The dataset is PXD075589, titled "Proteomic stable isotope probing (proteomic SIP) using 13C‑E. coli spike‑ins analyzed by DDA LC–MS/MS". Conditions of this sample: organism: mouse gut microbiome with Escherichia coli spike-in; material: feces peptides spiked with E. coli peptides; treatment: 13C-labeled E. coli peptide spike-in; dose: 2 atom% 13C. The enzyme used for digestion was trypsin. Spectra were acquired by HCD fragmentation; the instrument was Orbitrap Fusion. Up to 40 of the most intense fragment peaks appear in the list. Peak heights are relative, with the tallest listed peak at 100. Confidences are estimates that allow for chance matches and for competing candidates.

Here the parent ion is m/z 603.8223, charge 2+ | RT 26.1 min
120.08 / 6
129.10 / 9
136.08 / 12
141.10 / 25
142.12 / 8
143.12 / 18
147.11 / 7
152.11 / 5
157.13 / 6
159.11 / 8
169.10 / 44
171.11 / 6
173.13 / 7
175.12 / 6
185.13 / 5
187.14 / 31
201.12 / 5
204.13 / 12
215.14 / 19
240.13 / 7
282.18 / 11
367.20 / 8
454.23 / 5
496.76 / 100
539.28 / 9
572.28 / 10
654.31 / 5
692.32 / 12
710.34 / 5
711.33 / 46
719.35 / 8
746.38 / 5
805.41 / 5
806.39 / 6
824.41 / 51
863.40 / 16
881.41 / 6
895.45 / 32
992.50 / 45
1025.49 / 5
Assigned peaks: 129.10 y1-H2O | 136.08 Imm-Y | 141.10 int PA-CO | 143.12 int IG-CO | 147.11 y1 | 157.13 int AI-CO | 169.10 int PA | 171.11 int IG | 185.13 int AI | 187.14 a2 | 204.13 y2 | 215.14 b2 | 282.18 int PAI | 367.20 y3 | 454.23 int PAIGD | 496.76 y10++ | 539.28 y5 | 654.31 y6 | 711.33 y7 | 824.41 y8 | 895.45 y9 | 992.50 y10
Interpretation: LTPAIGDTAYGK (very strong, 99%)
Modified residues: none; Monoisotopic mass: 1205.6292 Da; Intensity explained: 80%; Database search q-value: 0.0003; Precursor neutral mass: 1205.630 Da; Residues whose order the peaks leave open: L1-T2, T8-A9